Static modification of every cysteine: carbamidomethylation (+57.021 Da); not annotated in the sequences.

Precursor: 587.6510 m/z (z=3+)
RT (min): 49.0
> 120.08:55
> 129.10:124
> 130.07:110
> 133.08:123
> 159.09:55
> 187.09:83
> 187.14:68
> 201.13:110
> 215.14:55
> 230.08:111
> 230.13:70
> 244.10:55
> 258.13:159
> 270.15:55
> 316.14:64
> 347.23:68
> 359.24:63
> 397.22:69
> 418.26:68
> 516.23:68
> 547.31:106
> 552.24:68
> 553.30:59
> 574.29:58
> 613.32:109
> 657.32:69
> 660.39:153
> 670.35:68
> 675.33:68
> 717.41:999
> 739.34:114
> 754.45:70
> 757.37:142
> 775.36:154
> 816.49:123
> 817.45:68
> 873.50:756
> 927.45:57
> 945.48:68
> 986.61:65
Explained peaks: 717.41 = y7 | 873.50 = y9 | 258.13 = b2 | 775.36 = b7 | 660.39 = y6 | 129.10 = y1-H2O | 816.49 = y8 | 201.13 = y4-NH3^2 | 547.31 = y5 | 230.13 = a2 | 347.23 = y3 | 418.26 = y4 | 945.48 = b9 | 927.45 = b9-H2O | 159.09 = immonium W
Peptide call: AWESSLTIGVGIEASIK 0.99
Monoisotopic mass: 1759.9356 Da
Matched intensity: 61%
Bond coverage: 9 of 16
Protein match: Agglutinin domain-containing protein (E5676_scaffold266G001170, A0A5A7TF97)
Position in protein: 345-361
Organism: Cucumis melo
Order not fixed by the main ion series: A1-W2, E3-T7, S15-K17

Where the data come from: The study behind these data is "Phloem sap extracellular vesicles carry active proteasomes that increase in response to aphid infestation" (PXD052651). Species: Cucumis melo var. momordica. The study characterises the proteome of extracellular vesicles isolated from melon phloem sap and asks how it changes in response to aphid infestation. Vesicle samples from aphid-infested and non-infested plants were analysed; each run holds two pooled samples, with two runs per condition. The sample: material: phloem sap extracellular vesicles. The digesting enzyme was trypsin. Analysis was carried out on TripleTOF 5600.